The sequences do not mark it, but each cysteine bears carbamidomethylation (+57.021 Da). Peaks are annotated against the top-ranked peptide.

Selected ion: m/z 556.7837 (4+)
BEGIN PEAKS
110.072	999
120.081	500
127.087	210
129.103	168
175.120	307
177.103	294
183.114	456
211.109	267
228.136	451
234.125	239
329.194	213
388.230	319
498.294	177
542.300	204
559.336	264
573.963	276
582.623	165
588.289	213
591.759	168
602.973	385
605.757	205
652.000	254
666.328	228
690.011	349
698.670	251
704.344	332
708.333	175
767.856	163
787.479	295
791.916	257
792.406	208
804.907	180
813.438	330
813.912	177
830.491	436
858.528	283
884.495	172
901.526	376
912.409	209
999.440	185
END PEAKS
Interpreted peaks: no ion series assigned
Top candidate: no confident match

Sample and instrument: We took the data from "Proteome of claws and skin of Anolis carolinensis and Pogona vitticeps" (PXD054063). Organisms in this study: Anolis carolinensis and Pogona vitticeps. Sample conditions: material: back skin. Protein digestion was performed with trypsin. Instrument: Orbitrap Exploris 480, HCD.